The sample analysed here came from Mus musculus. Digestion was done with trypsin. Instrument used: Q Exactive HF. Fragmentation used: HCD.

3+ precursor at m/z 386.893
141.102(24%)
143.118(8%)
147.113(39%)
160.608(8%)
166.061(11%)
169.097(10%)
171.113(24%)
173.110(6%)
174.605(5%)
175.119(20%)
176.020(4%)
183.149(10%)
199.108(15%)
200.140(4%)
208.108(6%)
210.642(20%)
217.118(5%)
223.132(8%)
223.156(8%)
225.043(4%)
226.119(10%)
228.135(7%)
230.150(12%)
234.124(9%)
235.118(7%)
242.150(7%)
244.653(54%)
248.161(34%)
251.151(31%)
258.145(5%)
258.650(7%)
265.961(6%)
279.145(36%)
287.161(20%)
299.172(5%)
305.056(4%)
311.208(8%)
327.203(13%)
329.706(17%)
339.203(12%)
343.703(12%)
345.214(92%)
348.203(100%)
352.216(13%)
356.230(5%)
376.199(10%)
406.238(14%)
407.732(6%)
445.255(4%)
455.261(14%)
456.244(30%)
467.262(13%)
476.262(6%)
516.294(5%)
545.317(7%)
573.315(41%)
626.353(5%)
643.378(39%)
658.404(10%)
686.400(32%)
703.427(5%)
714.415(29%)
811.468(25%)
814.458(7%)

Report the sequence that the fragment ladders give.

Since the precursor at m/z 386.893 has charge 3+, its neutral mass is 1157.657 Da.

Take water plus a proton (19.018) as the start and read the y series from the C-terminus:
y1 147.113: +128.095 = K
y2 248.161: +101.048 = T
y3 345.214: +97.053 = P
y ion 643.378: +298.164 = an unassigned stretch
y ion 714.415: +71.037 = A
y ion 811.468: +97.053 = P
From the last y ion up to MH+: 347.20 = an unassigned stretch

b ions in order from the N-terminus, measured from a proton (1.007):
b ion 348.203: +347.196 = an unassigned stretch
b ion 445.255: +97.052 = P
b ion 516.294: +71.039 = A
b ion 573.315: +57.021 = G
b ion 686.400: +113.085 = L/I
b ion 814.458: +128.058 = Q
MH+ - H2O - last b ion: 326.20 = an unassigned stretch

Combined: <gap 347.196>PAGLQPTK. These steps give only the mass of each gap. I and L are not distinguished.

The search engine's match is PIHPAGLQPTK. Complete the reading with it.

347.196 Da is PIH, whose residues add up to 347.196.
The whole peptide comes to 1157.656 Da, against 1157.657 measured.

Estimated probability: 0.99
Fragment assignments:
int. PA-CO: 141.102
int. GL-CO: 143.118
y1: 147.113
int. PA: 169.097
int. GL: 171.113
y3++: 173.110
b3++: 174.605
a2: 183.149
int. PT: 199.108
b4++: 223.132
int. IH-CO: 223.156
int. QP: 226.119
y4-H2O++: 228.135
y2-H2O: 230.150
int. HP: 235.118
int. LQ: 242.150
y2: 248.161
int. IH: 251.151
b5++: 258.650
b6++: 287.161
int. GLQ: 299.172
y3-H2O: 327.203
int. LQP: 339.203
b7++: 343.703
y3: 345.214
b3: 348.203
y8++: 406.238
b8++: 407.732
b4: 445.255
y4-H2O: 455.261
y4-NH3: 456.244
int. PAGLQ: 467.262
b5: 516.294
a6: 545.317
b6: 573.315
y6-NH3: 626.353
y6: 643.378
a7: 658.404
b7: 686.400
y7: 714.415
y8: 811.468
b8: 814.458